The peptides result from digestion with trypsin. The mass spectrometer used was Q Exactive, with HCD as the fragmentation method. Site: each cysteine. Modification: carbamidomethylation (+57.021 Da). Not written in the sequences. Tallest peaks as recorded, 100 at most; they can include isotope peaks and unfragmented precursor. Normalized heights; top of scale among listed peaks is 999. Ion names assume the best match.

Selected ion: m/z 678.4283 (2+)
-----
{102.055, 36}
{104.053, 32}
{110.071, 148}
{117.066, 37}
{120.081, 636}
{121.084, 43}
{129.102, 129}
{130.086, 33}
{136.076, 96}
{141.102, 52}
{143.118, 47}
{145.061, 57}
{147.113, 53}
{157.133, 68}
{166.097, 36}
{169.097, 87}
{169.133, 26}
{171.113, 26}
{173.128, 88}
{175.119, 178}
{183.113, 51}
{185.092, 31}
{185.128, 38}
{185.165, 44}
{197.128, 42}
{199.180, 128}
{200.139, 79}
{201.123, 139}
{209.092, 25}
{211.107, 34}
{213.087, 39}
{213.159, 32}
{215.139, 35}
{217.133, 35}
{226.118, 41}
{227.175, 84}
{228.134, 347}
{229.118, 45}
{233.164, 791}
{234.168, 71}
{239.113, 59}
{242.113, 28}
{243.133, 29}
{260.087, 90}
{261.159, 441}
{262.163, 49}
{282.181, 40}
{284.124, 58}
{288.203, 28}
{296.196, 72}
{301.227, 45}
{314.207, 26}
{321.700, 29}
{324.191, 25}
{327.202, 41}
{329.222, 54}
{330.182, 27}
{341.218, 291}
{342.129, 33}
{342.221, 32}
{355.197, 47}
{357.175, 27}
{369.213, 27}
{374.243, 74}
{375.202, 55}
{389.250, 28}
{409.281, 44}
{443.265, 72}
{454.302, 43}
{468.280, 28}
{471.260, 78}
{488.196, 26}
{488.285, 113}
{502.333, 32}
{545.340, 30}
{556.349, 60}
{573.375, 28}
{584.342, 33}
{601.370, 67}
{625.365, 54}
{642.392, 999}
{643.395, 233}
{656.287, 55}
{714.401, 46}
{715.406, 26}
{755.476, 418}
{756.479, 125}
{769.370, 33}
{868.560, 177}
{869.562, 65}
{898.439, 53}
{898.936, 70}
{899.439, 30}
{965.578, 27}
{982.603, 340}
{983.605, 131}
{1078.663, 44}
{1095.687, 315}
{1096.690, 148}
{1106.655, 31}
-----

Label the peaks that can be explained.
y1 (175.119) | y2 (288.203) | y5 (545.340) | y6 (642.392) | y6^2 (321.700) | y7 (755.476) | y8 (868.560) | y9 (982.603) | y10 (1095.687) | b2 (261.159) | b3 (374.243) | b4 (488.285) | b5 (601.370) | y6-NH3 (625.365) | y9-NH3 (965.578) | y10-NH3 (1078.663) | b4-NH3 (471.260) | b5-NH3 (584.342) | a2 (233.164) | a5 (573.375) | internal SG-CO (117.066) | internal GI-CO (143.118) | internal SG (145.061) | internal GI (171.113) | internal PS (185.092) | internal IL-CO (199.180) | internal LN-CO (200.139) | internal IL (227.175) | internal LN (228.134) | internal PSG (242.113) | internal ILN (341.218) | internal LPSG (355.197) | internal ILNL (454.302) | internal PSGIL (468.280) | Imm-F (120.081) | Imm-F isotope (121.084) | a2 isotope (234.168) | b2 isotope (262.163) | internal ILN isotope (342.221) | y6 isotope (643.395) | y7 isotope (756.479) | y8 isotope (869.562) | y9 isotope (983.605) | y10 isotope (1096.690)

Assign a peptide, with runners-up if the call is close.
FILNLLPSGILR
Match probability: 0.90
Runners-up: n/a